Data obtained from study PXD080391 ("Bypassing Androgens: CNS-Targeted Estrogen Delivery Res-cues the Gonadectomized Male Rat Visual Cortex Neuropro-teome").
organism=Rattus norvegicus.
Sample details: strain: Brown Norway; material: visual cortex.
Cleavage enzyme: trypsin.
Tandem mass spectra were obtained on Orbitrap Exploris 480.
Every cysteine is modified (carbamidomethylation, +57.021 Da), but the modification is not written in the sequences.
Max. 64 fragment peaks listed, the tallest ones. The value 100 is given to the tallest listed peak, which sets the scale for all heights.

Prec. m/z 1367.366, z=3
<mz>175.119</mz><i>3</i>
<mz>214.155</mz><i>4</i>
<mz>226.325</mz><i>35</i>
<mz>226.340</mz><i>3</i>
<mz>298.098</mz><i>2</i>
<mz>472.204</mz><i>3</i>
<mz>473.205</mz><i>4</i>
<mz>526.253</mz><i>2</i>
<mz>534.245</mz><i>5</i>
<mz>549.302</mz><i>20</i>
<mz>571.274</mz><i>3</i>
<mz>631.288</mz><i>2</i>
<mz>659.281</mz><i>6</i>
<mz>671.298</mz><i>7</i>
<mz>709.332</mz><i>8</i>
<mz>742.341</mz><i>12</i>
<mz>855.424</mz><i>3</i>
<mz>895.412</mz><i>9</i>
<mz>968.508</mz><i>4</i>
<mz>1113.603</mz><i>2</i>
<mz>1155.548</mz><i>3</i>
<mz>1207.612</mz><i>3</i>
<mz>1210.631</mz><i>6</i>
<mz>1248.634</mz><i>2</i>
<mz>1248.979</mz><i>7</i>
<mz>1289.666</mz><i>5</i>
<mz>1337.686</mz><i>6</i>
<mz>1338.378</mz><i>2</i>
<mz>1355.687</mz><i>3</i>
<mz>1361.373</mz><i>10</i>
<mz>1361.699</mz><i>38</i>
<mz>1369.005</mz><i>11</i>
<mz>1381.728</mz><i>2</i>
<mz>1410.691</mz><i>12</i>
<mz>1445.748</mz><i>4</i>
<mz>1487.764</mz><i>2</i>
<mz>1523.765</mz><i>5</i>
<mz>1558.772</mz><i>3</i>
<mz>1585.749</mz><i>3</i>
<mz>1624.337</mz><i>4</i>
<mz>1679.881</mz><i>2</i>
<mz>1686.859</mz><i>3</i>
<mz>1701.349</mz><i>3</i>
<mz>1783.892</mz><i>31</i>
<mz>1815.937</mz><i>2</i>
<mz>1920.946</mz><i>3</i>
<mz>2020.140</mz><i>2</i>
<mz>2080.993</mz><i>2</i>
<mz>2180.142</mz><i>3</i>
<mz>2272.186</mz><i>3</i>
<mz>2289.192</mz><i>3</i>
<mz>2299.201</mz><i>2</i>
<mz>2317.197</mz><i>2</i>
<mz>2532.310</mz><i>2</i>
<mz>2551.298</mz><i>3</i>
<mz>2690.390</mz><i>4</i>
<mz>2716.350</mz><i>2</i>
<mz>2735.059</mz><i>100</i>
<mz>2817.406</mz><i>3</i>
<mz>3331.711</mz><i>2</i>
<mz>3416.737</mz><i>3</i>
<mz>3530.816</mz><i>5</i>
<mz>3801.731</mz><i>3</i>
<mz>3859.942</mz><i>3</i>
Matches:
* QIDDVLSVASVRPAVLQVECHPYLAQNELIAHCQAR (90%)
Modified residues: only the fixed ones
Formula: C177H287N53O55S2
Matched intensity: 39%
Bonds covered: 16 of 35
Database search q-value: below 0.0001
Source protein: Aldo-keto reductase family 1 member A1 (Akr1a1, P51635)
Fragment annotation: 175.119: y1, 214.155: a2, 472.204: b4, 534.245: y4, 571.274: b5, 671.298: y5, 742.341: y6, 855.424: y7, 968.508: y8, 1248.634: y33 3+, 1248.979: y33 3+ iso1, 1361.373: precursor-H2O 3+, 1361.699: precursor-NH3 3+, 1410.691: y12, 1523.765: y13, 1679.881: b30 2+, 1783.892: y15, 1920.946: y16, 2080.993: y17, 2180.142: b20, 2289.192: a21, 2299.201: b21-H2O, 2317.197: b21, 2690.390: b24, 2817.406: y24, 3416.737: y30